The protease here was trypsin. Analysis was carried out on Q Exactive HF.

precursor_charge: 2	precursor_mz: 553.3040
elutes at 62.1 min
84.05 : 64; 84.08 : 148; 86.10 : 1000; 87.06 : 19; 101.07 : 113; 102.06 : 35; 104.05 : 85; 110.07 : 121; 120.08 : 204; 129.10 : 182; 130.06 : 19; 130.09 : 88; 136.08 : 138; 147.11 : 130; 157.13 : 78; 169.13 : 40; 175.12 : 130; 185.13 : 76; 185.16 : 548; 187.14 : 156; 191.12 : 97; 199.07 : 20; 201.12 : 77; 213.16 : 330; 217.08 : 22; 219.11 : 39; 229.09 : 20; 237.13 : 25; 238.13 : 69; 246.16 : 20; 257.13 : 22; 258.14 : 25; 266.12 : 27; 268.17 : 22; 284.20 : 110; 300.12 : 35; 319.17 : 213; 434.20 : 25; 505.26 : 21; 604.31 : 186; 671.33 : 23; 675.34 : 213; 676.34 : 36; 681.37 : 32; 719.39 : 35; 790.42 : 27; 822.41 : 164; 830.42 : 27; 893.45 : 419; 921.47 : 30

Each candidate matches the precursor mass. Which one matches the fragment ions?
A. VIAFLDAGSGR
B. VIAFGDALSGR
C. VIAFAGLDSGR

C, namely VIAFAGLDSGR. Series b and y, matched ions: 7 for A, 7 for B and 9 for C.

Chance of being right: 0.99
Annotation: 175.12 -> y1 +R | 319.17 -> y3 +SG | 434.20 -> y4 +D | 604.31 -> y6 +GL | 675.34 -> y7 +A | 822.41 -> y8 +F | 893.45 -> y9 +A | 213.16 -> b2 +VI | 284.20 -> b3 +A | 185.16 -> a2 | 157.13 -> int IA-CO | 185.13 -> int IA | 191.12 -> int AF-CO | 219.11 -> int AF | 86.10 -> imm(L/I) | 120.08 -> imm(F)